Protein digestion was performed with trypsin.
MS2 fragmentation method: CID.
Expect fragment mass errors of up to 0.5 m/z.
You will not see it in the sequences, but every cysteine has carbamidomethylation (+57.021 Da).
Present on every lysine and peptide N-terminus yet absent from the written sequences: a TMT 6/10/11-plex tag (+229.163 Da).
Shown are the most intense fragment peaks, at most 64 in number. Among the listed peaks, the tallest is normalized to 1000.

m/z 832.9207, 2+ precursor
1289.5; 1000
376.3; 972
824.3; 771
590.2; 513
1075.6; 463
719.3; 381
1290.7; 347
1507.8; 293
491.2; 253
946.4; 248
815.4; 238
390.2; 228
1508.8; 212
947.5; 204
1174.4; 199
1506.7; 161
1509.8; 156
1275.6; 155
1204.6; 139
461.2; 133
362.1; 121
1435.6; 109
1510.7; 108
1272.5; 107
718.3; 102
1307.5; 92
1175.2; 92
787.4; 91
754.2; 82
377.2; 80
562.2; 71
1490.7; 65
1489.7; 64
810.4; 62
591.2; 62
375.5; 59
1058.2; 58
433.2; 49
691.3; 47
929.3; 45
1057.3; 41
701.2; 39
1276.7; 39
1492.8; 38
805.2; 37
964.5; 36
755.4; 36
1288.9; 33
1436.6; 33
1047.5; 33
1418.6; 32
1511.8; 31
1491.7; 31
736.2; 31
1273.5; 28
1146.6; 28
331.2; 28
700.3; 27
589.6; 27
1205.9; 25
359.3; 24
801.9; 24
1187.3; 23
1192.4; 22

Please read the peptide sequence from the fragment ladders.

Precursor (2+) at m/z 832.9207: neutral mass 1663.827 Da.

y ladder as read from the C-terminus, with water plus a proton (19.018) as the base:
y1 376.3: +357.3 = K(+229.16)
y2 491.2: +114.9 = D
y4 718.3: +227.1 = perhaps A + R, or L/I + N, or Q + V (order unknown)
y6 946.4: +228.1 = perhaps D + L/I, or E + V, or M + P, or N + N (order unknown)
y7 1075.6: +129.2 = E
y8 1204.6: +129.0 = E
y9 1275.6: +71.0 = A
Last y ion to whole peptide (MH+): 389.2 = C(+57.02) with the terminal +229.16

Reading the b ions from the N-terminus, with a proton (1.007) as the start:
b1 390.2: +389.2 = C(+57.02) with the terminal +229.16
b2 461.2: +71.0 = A
b3 590.2: +129.0 = E
b4 719.3: +129.1 = E
b? 1174.4: +455.1 = unidentified residues
b? 1289.5: +115.1 = D
End of the b ladder to MH+ - H2O: 357.3 = K(+229.16)

Combined: CAEE[228.1 Da][227.1 Da]DK. These steps give only the mass of each gap.

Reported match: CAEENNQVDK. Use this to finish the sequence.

228.1 Da is NN, whose residues add up to 228.086.
227.1 Da is QV, whose residues add up to 227.127.
The whole peptide comes to 1663.824 Da, against 1663.827 measured.

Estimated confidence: confident
Interpreted peaks: 359.3 -> y1-NH3+; 362.1 -> a1+; 376.3 -> y1+; 377.2 -> y1+ M+1; 390.2 -> b1+; 433.2 -> a2+; 461.2 -> b2+; 491.2 -> y2+; 562.2 -> a3+; 590.2 -> b3+; 591.2 -> b3+ M+1; 691.3 -> a4+; 701.2 -> b4-H2O+; 718.3 -> y4+; 719.3 -> b4+; 815.4 -> y5-NH3+ or b5-H2O+; 824.3 -> parent-H2O++; 929.3 -> b6-H2O+; 946.4 -> y6+; 1047.5 -> a7+; 1075.6 -> y7+; 1146.6 -> a8+; 1174.4 -> b8+; 1175.2 -> b8+ M+1; 1204.6 -> y8+; 1272.5 -> b9-NH3+; 1273.5 -> b9-NH3+ M+1; 1275.6 -> y9+; 1276.7 -> y9+ M+1; 1289.5 -> b9+; 1290.7 -> b9+ M+1